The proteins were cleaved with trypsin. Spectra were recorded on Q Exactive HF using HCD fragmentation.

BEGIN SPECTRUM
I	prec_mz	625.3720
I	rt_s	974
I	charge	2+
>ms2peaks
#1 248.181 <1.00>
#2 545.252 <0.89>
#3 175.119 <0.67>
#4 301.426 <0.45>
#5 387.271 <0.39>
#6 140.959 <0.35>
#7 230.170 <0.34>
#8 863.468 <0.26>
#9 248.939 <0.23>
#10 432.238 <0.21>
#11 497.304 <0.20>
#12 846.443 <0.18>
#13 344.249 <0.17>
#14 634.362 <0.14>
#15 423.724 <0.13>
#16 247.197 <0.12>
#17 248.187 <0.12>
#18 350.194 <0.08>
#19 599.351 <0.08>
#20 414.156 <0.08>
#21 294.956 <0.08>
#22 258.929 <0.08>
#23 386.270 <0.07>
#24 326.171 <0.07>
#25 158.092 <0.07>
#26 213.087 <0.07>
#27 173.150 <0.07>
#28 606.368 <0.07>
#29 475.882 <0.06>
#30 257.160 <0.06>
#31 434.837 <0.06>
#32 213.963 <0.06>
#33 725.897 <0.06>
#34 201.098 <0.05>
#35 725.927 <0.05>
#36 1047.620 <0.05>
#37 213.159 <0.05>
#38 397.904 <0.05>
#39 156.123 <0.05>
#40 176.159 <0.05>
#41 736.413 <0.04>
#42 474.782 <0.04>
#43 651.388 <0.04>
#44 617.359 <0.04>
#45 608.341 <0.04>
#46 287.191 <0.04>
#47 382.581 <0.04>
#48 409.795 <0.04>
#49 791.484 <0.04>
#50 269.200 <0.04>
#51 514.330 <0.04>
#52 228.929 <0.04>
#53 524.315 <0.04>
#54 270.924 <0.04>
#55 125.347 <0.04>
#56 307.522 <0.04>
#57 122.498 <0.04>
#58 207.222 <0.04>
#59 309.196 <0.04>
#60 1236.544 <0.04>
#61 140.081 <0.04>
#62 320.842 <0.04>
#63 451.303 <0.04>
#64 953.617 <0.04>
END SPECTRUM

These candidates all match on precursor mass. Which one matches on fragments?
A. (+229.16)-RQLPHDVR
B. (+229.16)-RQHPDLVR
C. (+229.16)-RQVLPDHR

(+229.16)-RQHPDLVR, listed as B.

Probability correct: 95%
Annotation:
y_1	175.119
y_3	387.271
y_5	599.351
y_6	736.413
b_1	386.270
b_2	514.330
b_3	651.388
b_5	863.468
b_5^2	432.238
y_1-NH3	158.092
y_2-NH3	257.160
b_2-NH3	497.304
b_3-NH3	634.362
b_5-NH3	846.443
b_5-NH3^2	423.724
int PDL	326.171
cleaved tag	230.170